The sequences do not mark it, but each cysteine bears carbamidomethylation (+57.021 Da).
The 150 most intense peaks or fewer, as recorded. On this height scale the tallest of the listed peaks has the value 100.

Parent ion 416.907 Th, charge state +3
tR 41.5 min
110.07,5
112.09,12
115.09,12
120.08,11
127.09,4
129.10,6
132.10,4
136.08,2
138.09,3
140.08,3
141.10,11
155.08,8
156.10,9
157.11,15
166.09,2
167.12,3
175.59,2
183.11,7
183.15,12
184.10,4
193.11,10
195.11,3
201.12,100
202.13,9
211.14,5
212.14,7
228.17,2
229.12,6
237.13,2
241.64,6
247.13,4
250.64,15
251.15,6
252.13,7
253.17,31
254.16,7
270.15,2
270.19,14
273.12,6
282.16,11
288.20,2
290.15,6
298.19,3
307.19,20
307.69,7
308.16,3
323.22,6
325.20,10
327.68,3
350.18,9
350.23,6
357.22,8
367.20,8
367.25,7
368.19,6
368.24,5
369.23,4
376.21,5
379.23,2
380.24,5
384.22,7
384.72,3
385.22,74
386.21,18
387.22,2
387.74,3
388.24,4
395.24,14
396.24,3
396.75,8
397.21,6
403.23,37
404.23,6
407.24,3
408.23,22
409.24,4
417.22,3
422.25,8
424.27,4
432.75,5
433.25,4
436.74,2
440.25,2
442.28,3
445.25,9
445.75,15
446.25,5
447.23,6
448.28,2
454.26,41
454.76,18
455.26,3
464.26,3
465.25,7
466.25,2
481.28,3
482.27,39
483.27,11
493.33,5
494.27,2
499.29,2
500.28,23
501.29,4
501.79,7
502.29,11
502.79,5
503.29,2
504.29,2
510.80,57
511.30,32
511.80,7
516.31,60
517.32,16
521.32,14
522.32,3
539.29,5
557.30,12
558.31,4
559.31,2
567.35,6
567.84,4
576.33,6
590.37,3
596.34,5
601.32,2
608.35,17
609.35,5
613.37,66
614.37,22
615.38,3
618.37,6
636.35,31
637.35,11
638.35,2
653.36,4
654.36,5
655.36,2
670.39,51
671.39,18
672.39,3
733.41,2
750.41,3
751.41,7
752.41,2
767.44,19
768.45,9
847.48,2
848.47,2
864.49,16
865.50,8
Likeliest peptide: DLRPPGPLRDL (99%)
Modified residues: none; Elemental formula: C55H93N17O16; Calculated mass: 1247.6986 Da; Matched intensity: 65%; Bonds covered: 9 of 10; Observed mass: 1247.699 Da; Residues whose order the peaks leave open: D1-L2
Peak assignments: 201.12 is a(2); 385.22 is b(3); 613.37 is y(5); 516.31 is y(4); 510.80 is y(9)²⁺; 670.39 is y(6); 482.27 is b(4); 403.23 is y(3); 511.30 is y(9)²⁺+i; 636.35 is b(6); 614.37 is y(5)+i; 408.23 is internal-RPPG; 307.19 is y(5)²⁺; 767.44 is y(7); 671.39 is y(6)+i; 608.35 is a(6); 517.32 is y(4)+i; 864.49 is y(8); 521.32 is internal-PGPLR; 270.19 is internal-LR; 112.09 is imm R-NH3; 183.15 is internal-PL-CO; 502.29 is y(9)-NH3²⁺; 483.27 is b(4)+i; 637.35 is b(6)+i; 193.11 is b(3)²⁺; 202.13 is a(2)+i; 768.45 is y(7)+i; 357.22 is a(3); 865.50 is y(8)+i; 367.20 is b(7)²⁺; 155.08 is internal-PG; 384.22 is y(7)²⁺; 465.25 is b(4)-NH3; 511.80 is y(9)²⁺+2i; 501.79 is b(9)²⁺; 307.69 is y(5)²⁺+i; 252.13 is internal-PPG; 368.19 is b(3)-NH3; 404.23 is y(3)+i; 618.37 is internal-PPGPLR; 229.12 is b(2); 241.64 is b(4)²⁺; 432.75 is y(8)²⁺; 596.34 is y(5)-NH3; 211.14 is internal-PL; 502.79 is y(9)-NH3²⁺+i; 609.35 is a(6)+i; 409.24 is internal-RPPG+i; 132.10 is y(1); 653.36 is y(6)-NH3; 433.25 is y(8)²⁺+i; 247.13 is y(2); 424.27 is internal-GPLR; 127.09 is internal-PG-CO; 384.72 is y(7)²⁺+i; 167.12 is internal-PP-CO; 195.11 is internal-PP; 615.38 is y(5)+2i; 672.39 is y(6)+2i; 522.32 is internal-PGPLR+i; 464.26 is b(4)-H2O; 750.41 is y(7)-NH3; 499.29 is y(4)-NH3; 638.35 is b(6)+2i; 503.29 is y(9)-NH3²⁺+2i; 466.25 is b(4)-NH3+i

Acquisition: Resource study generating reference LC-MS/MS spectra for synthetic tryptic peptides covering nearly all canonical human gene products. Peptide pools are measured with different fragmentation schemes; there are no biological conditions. Recorded for this sample: run type: standard. Precursors were fragmented using HCD. No biological sample was used; the peptides were synthesised.